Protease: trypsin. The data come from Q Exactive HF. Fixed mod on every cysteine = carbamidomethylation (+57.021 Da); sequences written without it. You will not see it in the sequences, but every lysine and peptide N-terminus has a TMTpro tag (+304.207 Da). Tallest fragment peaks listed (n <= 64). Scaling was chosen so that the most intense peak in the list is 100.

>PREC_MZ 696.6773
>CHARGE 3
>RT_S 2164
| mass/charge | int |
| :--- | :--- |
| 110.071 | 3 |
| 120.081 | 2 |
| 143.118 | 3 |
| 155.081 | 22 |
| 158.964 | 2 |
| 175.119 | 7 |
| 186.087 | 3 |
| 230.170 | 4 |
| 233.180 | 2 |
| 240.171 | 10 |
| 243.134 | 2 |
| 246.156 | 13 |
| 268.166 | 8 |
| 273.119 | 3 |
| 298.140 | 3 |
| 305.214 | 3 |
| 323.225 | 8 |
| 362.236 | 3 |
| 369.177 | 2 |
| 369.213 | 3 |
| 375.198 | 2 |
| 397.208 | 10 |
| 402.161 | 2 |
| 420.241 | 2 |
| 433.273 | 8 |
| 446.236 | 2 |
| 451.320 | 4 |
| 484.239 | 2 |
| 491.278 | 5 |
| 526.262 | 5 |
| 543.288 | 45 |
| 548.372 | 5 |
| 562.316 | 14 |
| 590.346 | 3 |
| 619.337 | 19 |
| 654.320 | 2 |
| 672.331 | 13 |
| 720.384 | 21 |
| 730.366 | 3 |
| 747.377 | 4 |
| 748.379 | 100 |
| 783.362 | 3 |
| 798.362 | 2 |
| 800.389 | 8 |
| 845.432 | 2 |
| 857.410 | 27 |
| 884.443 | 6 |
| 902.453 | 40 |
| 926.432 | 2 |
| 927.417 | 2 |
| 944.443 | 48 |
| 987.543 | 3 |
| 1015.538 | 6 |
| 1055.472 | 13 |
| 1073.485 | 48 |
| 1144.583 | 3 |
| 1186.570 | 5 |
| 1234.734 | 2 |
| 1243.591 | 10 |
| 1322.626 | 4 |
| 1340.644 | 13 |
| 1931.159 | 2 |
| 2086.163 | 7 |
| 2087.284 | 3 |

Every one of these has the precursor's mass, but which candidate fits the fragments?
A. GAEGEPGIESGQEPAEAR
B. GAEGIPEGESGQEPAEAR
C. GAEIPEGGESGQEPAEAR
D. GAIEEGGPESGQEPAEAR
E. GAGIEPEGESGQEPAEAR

A
b and y ions with a match: 22 for A, 16 for B, 15 for C, 14 for D and 14 for E.

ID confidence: confident
What each peak is: 748.379 = b5 | 944.443 = y9 | 1073.485 = y10 | 543.288 = y5 | 902.453 = b7 | 857.410 = y8 | 155.081 = int. PG | 720.384 = a5 | 619.337 = b4 | 562.316 = b3 | 1340.644 = y13 | 672.331 = y6 | 246.156 = y2 | 1055.472 = y10-H2O | 1243.591 = y12 | 397.208 = int. EPGI | 800.389 = y7 | 433.273 = b2 | 268.166 = int. PGI | 175.119 = y1 | 884.443 = b7-H2O | 1015.538 = b8 | 1186.570 = y11 | 526.262 = y5-NH3 | 1322.626 = y13-H2O | 305.214 = whole tag | 783.362 = y7-NH3 | 273.119 = int. SGQ | 730.366 = b5-H2O | 1144.583 = b9 | 362.236 = b1 | 987.543 = a8 | 186.087 = int. GQ | 298.140 = int. EPA | 927.417 = y9-NH3 | 243.134 = int. IE | 446.236 = y4 | 926.432 = y9-H2O | 654.320 = y6-H2O | 369.177 = int. PAEA | 484.239 = int. PGIES | 845.432 = b6 | 402.161 = int. ESGQ | 375.198 = y3